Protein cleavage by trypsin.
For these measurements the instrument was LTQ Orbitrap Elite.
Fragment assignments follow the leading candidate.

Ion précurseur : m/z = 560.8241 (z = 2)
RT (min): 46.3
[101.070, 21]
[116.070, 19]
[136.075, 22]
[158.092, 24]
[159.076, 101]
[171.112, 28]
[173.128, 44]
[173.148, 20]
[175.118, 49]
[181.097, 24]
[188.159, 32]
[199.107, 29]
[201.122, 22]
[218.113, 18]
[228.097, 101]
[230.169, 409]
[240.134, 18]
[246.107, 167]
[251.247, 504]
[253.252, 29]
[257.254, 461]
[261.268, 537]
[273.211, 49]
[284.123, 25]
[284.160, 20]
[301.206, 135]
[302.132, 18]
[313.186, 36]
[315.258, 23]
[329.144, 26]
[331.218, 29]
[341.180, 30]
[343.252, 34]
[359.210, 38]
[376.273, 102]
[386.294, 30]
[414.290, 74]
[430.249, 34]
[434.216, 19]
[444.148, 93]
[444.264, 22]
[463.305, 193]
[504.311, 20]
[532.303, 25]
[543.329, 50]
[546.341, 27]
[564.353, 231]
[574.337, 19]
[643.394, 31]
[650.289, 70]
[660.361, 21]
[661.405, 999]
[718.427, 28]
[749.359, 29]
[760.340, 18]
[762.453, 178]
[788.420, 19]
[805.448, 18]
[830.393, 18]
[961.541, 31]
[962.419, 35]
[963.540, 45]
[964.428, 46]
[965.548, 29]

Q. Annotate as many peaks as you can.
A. 376.27: y1 | 463.31: y2 | 564.35: y3 | 661.41: y4 | 762.45: y5 | 159.08: b2 | 246.11: b3 | 546.34: y3-H2O | 643.39: y4-H2O | 228.10: b3-H2O | 341.18: b4-H2O | 218.11: a3 | 230.17: whole tag

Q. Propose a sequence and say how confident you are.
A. TGSLTPTSK[+229.1629] (prob. 0.99)

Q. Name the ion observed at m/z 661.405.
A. Ion y4 is the peak at m/z 661.405: the last 4 residues (PTSK), charge 1+.

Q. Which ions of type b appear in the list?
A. b2 and b3.